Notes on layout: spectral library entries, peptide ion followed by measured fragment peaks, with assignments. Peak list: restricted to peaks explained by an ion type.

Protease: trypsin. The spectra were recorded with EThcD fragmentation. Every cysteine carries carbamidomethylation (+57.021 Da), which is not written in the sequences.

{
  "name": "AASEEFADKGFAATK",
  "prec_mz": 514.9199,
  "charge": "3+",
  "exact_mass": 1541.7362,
  "MZ": [143.081,303.179,374.216,376.182,505.225,508.915,700.839,706.401,707.335,723.331,728.347,838.357,966.454,1039.528,1168.576,1312.613,1413.669],
  "RelativeIntensity": [20,25,41,57,41,99,100,30,27,30,30,51,46,67,62,27,29],
  "assignment": ["b2","z3","z4","c4","c5","p-H2O^3","y13^2","z7","c14^2","c7","z14^2","c8","c9","z10","z11","c13","c14"]
}
How sure: 0.99

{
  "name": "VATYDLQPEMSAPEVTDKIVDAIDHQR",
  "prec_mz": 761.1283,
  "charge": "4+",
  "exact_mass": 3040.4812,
  "MZ": [452.250,589.824,680.361,723.366,747.396,756.625,756.876,757.127,811.916,870.441,976.143,1034.514,1126.057,1160.572,1182.074,1252.630,1253.134,1296.127,1310.144,1310.647,1378.670,1420.676,1442.703,1749.833,1864.864],
  "RelativeIntensity": [43,26,33,24,19,44,69,45,100,51,13,10,10,30,37,12,21,23,13,25,20,72,59,10,13],
  "assignment": ["c4","z10^2","c6","z6","z13^2","p-H2O^4","p-NH3^4","p-NH3^4 iso1","z14^2","b8-H2O","z26^3","c9","y20^2","c21^2","z21^2","c23^2","c23^2 iso1","z23^2","c24^2","c24^2 iso1","c25^2","c13","c26^2","c16","c17"]
}
How sure: 0.98

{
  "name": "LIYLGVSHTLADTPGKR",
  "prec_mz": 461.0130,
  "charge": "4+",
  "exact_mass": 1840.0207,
  "MZ": [199.180,227.175,271.158,271.662,279.671,287.195,288.203,329.176,337.184,407.265,446.909,479.770,503.322,520.349,538.958,542.317,571.312,650.866,658.352,661.851,662.353,669.861,718.392,749.915,778.427,799.925,800.425,842.474,1001.578,1114.660,1185.698,1300.723],
  "RelativeIntensity": [17,24,5,23,6,7,4,6,4,7,8,8,7,18,100,13,9,26,6,12,15,7,13,6,24,5,6,39,9,5,30,28],
  "assignment": ["a2","b2","y5-NH3^2","z5^2","y5^2","z2","z2+H","z6^2","y6^2","c3","y13^3","y9^2","b4","c4","y15^3","z5","z16^3","c12^2","z6+H","z13^2","z13^2 iso1","y13^2","z14^2","c14^2","c15^2","z15^2","z15^2 iso1","c16^2","c9","c10","c11","c12"]
}
How sure: 0.99

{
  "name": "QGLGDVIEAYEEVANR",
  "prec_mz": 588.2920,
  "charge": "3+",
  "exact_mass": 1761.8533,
  "MZ": [146.092,289.162,360.199,373.219,459.267,572.290,582.287,582.619,683.371,700.400,701.333,702.337,717.352,829.439,900.483,935.434,1063.542,1192.582,1391.651,1392.653,1448.674,1561.758,1605.770,1606.773,1618.780],
  "RelativeIntensity": [18,39,34,27,14,24,19,63,20,15,24,65,26,16,35,24,13,33,33,45,15,19,89,100,24],
  "assignment": ["c1","y2","y3","c4","y4","z5","p-H2O^3","p-NH3^3","b7","c7","z6","z6+H","y6","c8","c9","z8","c10","c11","z12","z12 iso1","z13","z14","c15","c15 iso1","z15"]
}
How sure: 0.99